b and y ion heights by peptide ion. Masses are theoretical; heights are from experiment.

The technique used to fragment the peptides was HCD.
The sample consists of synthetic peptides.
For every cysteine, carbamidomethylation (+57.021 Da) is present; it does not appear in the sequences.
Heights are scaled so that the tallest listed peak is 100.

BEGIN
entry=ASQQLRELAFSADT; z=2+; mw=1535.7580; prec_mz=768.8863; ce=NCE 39
mz  intensity  Ion
120.066  48  y1
159.076  72  b2
235.092  59  y2
287.135  8  b3
393.162  5  y4
407.214  12  b7++
415.194  19  b4
463.756  7  b8++
499.275  4  b9++
528.278  12  b5
684.379  29  b6
813.421  65  b7
926.505  57  b8
997.543  100  b9
1009.495  6  y9
1122.579  5  y10
1144.611  20  b10
1231.643  11  b11
1250.638  2  y11
1302.680  2  b12
1417.707  4  b13
END

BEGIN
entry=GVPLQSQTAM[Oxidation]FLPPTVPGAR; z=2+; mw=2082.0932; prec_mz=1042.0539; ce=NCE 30
mz  intensity  Ion
175.119  4  y1
254.150  3  b3
303.178  1  y3
400.230  36  y4
499.299  5  y5
697.399  8  y7
794.452  100  y8
907.536  10  y9
964.009  3  y18++
1054.604  10  y10
1201.640  5  y11
1272.677  7  y12
1289.656  2  b12
1373.725  5  y13
1501.783  2  y14
1588.815  5  y15
END

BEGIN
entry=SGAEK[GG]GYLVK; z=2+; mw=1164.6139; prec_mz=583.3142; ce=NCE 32
mz  intensity  Ion
145.061  56  b2
147.113  100  y1
216.098  44  b3
246.181  60  y2
345.140  18  b4
359.265  32  y3
411.248  8  y6++
460.727  1  b8++
475.769  16  y7++
511.287  53  y8++
522.329  13  y4
539.798  23  y9++
579.350  94  y5
587.278  20  b5
644.300  4  b6
807.363  13  b7
821.488  47  y6
920.447  17  b8
950.531  27  y7
1019.516  10  b9
1021.568  11  y8
1078.589  3  y9
END

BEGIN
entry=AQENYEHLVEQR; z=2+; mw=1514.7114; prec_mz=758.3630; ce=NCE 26
mz  intensity  Ion
175.119  38  y1
200.103  55  b2
303.178  69  y2
432.220  59  y3
531.289  57  y4
537.272  15  y8++
594.294  39  y9++
644.373  40  y5
658.815  100  y10++
722.844  25  y11++
781.432  97  y6
872.353  30  b7
910.474  57  y7
985.437  38  b8
1073.537  41  y8
1084.506  50  b9
1187.580  37  y9
1213.548  38  b10
1316.623  43  y10
END

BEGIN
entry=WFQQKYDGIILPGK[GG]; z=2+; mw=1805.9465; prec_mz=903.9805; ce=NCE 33
mz  intensity  Ion
261.156  15  y1
318.177  18  y2
334.155  2  b2
415.230  100  y3
462.214  3  b3
528.314  11  y4
590.272  3  b4
718.367  1  b5
881.430  2  b6
996.457  2  b7
1053.479  2  b8
1166.563  6  b9
1279.647  4  b10
1392.731  3  b11
END

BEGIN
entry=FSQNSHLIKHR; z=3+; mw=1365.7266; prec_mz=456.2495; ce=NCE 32
mz  intensity  Ion
175.119  39  y1
235.108  11  b2
312.178  21  y2
402.254  13  y6++
440.273  27  y3
445.770  9  y7++
502.791  24  y8++
553.357  35  y4
566.820  15  y9++
610.336  100  y10++
666.441  28  y5
803.500  12  y6
890.532  10  y7
1004.575  6  y8
END

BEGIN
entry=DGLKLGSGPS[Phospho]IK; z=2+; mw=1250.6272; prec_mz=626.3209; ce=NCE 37
mz  intensity  Ion
147.113  95  y1
173.056  21  b2
260.197  40  y2
286.140  46  b3
414.235  25  b4
527.319  100  b5
581.269  7  y5
584.340  22  b6
668.302  7  y6
671.372  17  b7
725.323  36  y7
728.394  32  b8
838.407  30  y8
966.502  11  y9
END

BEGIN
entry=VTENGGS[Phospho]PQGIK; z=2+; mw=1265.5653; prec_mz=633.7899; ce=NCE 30
mz  intensity  Ion
147.113  54  y1
201.123  71  b2
317.218  31  y3
444.209  7  b4
469.211  15  y9++
533.732  19  y10++
542.330  77  y5
584.256  32  y11++
709.328  13  y6
766.349  17  y7
823.371  68  y8
937.414  100  y9
1066.456  46  y10
1167.504  15  y11
END

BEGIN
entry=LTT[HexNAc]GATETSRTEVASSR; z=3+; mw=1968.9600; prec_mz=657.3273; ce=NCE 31
mz  intensity  Ion
175.119  19  y1
215.139  41  b2
420.220  6  y4
519.289  25  y5
547.283  36  y10++
611.805  15  y11++
662.329  52  y12++
697.847  34  y13++
726.358  100  y14++
749.379  7  y7
878.421  19  y15++
END

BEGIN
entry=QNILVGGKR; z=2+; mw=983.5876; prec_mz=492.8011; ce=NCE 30
mz  intensity  Ion
175.119  18  y1
243.109  29  b2
258.666  2  y5++
303.214  1  y2
315.208  7  y6++
356.193  18  b3
360.235  5  y3
371.750  4  y7++
417.257  84  y4
428.772  3  y8++
516.325  100  y5
629.409  74  y6
742.493  34  y7
856.536  8  y8
END

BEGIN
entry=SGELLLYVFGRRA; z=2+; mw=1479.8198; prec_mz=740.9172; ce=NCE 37
mz  intensity  Ion
145.061  19  b2
274.103  100  b3
353.211  2  y6++
387.187  52  b4
434.743  2  y7++
491.285  3  y8++
500.271  19  b5
547.827  4  y9++
604.369  17  y10++
613.356  5  b6
668.890  4  y11++
705.415  7  y6
776.419  3  b7
868.479  9  y7
981.563  9  y8
1094.647  7  y9
END

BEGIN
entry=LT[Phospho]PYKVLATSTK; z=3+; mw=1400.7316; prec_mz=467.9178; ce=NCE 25
mz  intensity  Ion
147.113  4  y1
248.160  2  y2
295.105  24  b2
310.684  3  y6++
335.193  3  y3
342.162  1  b5++
360.219  1  y7++
391.696  2  b6++
424.266  3  y8++
436.240  11  y4
448.238  3  b7++
505.798  5  y9++
507.277  30  y5
554.324  100  y10++
555.221  1  b4
620.361  23  y6
644.831  4  y11++
683.316  2  b5
719.430  10  y7
782.385  4  b6
847.525  10  y8
1010.588  3  y9
END

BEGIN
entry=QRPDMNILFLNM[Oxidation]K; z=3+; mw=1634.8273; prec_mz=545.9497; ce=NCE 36
mz  intensity  Ion
147.113  10  y1
249.127  2  b4++
285.167  8  b2
294.148  13  y2
371.669  10  b6++
408.191  20  y3
428.211  4  b7++
497.247  28  b4
521.275  20  y4
628.287  24  b5
668.344  34  y5
742.330  100  b6
781.428  13  y6
855.414  27  b7
968.498  5  b8
END

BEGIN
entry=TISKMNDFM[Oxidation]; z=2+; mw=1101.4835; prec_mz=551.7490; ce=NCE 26
mz  intensity  Ion
166.053  42  y1
215.139  29  b2
302.171  2  b3
313.122  11  y2
395.692  1  b7++
428.149  2  y3
430.266  1  b4
469.226  1  b8++
501.225  2  y8++
542.192  2  y4
561.307  2  b5
673.232  3  y5
675.349  3  b6
790.376  11  b7
801.327  4  y6
888.359  100  y7
937.445  10  b8
1001.443  2  y8
END